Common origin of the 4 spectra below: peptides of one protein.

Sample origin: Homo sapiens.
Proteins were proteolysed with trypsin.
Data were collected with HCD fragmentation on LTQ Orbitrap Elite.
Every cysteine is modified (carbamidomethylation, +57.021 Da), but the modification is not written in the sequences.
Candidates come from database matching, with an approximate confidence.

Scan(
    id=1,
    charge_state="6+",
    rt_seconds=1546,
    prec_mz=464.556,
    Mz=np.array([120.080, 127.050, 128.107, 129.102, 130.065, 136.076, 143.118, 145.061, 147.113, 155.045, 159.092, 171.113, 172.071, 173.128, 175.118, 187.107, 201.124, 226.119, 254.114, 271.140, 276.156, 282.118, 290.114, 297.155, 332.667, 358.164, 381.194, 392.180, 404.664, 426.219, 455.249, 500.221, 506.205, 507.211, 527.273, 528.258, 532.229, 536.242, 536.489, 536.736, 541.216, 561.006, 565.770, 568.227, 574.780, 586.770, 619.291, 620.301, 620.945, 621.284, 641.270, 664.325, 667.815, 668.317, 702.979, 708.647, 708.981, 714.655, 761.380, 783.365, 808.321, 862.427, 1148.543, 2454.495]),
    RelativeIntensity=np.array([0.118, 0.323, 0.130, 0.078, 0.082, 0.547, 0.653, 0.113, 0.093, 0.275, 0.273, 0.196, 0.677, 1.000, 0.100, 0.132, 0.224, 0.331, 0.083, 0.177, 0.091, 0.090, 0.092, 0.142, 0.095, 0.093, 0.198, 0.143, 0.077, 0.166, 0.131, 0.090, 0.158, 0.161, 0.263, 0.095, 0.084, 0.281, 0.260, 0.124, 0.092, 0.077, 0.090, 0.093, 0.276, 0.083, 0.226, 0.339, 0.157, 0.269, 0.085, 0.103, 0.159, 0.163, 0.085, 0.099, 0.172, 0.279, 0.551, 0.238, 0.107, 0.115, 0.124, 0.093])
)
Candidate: GNVAVTVSGHTCQHWSAQTPHTHNR
Certainty: 0.99
Peak labels: y1 175.118, y3 426.219, y4 527.273, y5 664.325, y5(2+) 332.667, y6 761.380, y6(2+) 381.194, y7 862.427, y10 1148.543, y10(2+) 574.780, y11(2+) 667.815, y15(3+) 620.945, y18(3+) 714.655, b2 172.071, b3 271.140, y10-18(2+) 565.770, b2-17 155.045, b3-17 254.114, SGH internal 282.118, W immonium 159.092, y15(3+) 13C 621.284, y11(2+) 13C 668.317

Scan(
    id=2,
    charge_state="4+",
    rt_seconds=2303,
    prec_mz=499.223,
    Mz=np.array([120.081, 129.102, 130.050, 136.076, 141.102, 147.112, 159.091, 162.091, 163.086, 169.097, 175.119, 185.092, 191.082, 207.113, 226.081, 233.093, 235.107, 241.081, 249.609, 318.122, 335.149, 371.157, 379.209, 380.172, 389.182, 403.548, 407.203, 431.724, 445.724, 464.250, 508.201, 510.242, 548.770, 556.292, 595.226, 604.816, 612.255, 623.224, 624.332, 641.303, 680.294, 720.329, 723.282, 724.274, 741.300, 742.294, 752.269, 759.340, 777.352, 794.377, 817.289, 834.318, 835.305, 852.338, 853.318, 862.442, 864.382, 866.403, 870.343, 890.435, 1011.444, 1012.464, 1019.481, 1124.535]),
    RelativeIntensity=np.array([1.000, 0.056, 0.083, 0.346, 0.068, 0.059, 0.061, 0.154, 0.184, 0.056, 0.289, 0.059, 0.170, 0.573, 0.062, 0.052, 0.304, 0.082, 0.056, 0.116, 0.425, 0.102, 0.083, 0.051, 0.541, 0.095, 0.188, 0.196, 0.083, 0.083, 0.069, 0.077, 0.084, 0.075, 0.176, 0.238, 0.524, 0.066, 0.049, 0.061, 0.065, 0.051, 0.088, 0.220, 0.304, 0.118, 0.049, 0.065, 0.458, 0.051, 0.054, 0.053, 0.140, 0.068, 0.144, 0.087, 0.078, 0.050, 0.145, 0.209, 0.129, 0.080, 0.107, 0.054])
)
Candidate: FSPATHPSEGLEENYCR
Certainty: 0.99
Peak labels: y1 175.119, y2 335.149, y3(2+) 249.609, y4 612.255, y5 741.300, y5(2+) 371.157, y6 870.343, b2 235.107, b6 641.303, b10 1011.444, b11 1124.535, y2-17 318.122, y4-17 595.226, y5-18 723.282, y5-17 724.274, y6-17 853.318, a2 207.113, PA-28 internal 141.102, PA internal 169.097, SP internal 185.092, PATH internal 407.203, F immonium 120.081, Y immonium 136.076

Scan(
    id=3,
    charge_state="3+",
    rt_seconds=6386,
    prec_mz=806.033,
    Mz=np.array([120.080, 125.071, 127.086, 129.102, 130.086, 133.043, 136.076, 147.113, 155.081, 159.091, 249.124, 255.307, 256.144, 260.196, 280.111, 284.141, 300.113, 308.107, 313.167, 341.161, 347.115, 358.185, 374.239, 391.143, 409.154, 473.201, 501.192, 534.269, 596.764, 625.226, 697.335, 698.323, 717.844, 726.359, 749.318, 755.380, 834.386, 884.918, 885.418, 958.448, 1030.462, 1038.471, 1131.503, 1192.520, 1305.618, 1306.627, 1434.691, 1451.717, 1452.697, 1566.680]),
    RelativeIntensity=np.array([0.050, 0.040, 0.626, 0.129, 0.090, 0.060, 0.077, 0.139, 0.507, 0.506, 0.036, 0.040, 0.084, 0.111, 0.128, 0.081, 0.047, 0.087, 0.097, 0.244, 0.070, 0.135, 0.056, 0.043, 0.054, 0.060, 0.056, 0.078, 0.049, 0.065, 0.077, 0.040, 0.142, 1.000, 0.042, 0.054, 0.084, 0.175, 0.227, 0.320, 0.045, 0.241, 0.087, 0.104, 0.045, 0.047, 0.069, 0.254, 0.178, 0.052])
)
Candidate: GPWCFTTDPSVRWEYCNLK
Certainty: 0.99
Peak labels: y1 147.113, y2 260.196, y3 374.239, y4 534.269, y5 697.335, y11 1451.717, y11(2+) 726.359, y13(2+) 834.386, y14(2+) 884.918, y15(2+) 958.448, y16(2+) 1038.471, y17(2+) 1131.503, b2 155.081, b3 341.161, b4 501.192, y1-18 129.102, y1-17 130.086, y11-17 1434.691, y11-17(2+) 717.844, a2 127.086, a3 313.167, FT internal 249.124, PW-28 internal 256.144, CF-28 internal 280.111, PW internal 284.141, CF internal 308.107, WC internal 347.115, CFT-18 internal 391.143, CFT internal 409.154, PSVRWE internal 755.380, F immonium 120.080, C(cam) immonium 133.043, Y immonium 136.076, W immonium 159.091, y14(2+) 13C 885.418

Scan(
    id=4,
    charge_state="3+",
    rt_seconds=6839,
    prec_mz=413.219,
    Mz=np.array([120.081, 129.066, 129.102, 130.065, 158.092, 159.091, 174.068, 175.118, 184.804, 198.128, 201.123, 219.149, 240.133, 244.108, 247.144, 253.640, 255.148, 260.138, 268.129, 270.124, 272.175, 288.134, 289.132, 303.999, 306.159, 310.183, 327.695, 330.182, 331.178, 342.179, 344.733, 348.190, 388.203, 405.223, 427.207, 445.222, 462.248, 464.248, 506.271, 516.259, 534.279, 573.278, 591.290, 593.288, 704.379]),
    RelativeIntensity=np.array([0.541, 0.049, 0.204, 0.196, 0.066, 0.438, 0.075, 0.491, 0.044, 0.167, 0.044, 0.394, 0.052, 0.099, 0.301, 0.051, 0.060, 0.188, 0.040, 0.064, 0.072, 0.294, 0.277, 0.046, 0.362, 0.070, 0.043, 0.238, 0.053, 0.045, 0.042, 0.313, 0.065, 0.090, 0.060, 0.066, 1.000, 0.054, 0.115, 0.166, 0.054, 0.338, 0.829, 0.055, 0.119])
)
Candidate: FVTWIEGVMR
Certainty: 0.99
Peak labels: y1 175.118, y2 306.159, y3 405.223, y4 462.248, y5 591.290, y6 704.379, b2 247.144, b3 348.190, y1-17 158.092, y2-17 289.132, y3-17 388.203, y4-17 445.222, y5-18 573.278, b3-18 330.182, b4-18 516.259, a2 219.149, VT internal 201.123, TW-28 internal 260.138, TW-18 internal 270.124, TW internal 288.134, F immonium 120.081, W immonium 159.091

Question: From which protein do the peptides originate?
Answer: Plasminogen (PLG, P00747).

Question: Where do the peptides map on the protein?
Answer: FSPATHPSEGLEENYCR (137-153), GNVAVTVSGHTCQHWSAQTPHTHNR (285-309), GPWCFTTDPSVRWEYCNLK (434-452), FVTWIEGVMR (799-808).

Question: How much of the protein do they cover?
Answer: Coverage by residue: 71 of 810 (9%).